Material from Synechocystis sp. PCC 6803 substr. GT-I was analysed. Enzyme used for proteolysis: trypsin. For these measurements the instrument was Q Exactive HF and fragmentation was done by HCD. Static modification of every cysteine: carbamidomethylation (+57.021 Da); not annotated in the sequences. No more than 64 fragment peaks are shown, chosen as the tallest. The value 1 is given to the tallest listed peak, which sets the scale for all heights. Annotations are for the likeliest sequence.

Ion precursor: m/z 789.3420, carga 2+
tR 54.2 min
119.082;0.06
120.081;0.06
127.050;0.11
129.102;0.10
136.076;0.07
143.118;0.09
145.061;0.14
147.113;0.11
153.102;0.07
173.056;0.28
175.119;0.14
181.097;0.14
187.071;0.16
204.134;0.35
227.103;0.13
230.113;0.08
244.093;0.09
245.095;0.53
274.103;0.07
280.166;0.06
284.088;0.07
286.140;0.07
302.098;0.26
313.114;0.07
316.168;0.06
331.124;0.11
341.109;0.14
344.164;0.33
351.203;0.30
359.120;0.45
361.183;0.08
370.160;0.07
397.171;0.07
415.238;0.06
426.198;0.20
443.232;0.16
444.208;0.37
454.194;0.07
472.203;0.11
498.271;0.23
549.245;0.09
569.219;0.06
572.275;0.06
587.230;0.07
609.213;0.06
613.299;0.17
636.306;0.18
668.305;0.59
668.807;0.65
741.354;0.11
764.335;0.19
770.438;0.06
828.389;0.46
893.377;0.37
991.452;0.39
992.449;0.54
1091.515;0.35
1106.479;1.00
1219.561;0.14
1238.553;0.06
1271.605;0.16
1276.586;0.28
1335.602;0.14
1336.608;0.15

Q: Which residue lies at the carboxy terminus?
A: Residue: lysine (K).

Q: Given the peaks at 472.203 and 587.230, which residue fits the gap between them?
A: The distance between the peaks is 115.027, which fits the residue mass of aspartate (D), 115.027.

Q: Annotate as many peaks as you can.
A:
147.113: y1 +K
204.134: y2 +G
351.203: y3 +F
498.271: y4 +F
613.299: y5 +D
741.354: y6 +Q
828.389: y7 +S
991.452: y8 +Y
1106.479: y9 +D
1219.561: y10 +I
1276.586: y11 +G
173.056: b2 +N[+0.9840]G
302.098: b3 +E
359.120: b4 +G
472.203: b5 +I
587.230: b6 +D
129.102: y1-H2O
284.088: b3-H2O
341.109: b4-H2O
454.194: b5-H2O
569.219: b6-H2O
145.061: a2
274.103: a3
331.124: a4
444.208: a5
187.071: internal GE
244.093: internal QD
286.140: internal GID
120.081: Imm-F
136.076: Imm-Y

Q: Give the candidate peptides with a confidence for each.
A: N[+0.9840]GEGIDYSQDFFGK
Certainty: near certain

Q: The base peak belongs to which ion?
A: m/z 1106.479: y9, the last 9 residues (DYSQDFFGK), charge 1+.

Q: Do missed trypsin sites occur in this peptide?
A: Zero.

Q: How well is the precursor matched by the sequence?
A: The m/z calculates to 789.3414, so the error is +0.8 ppm.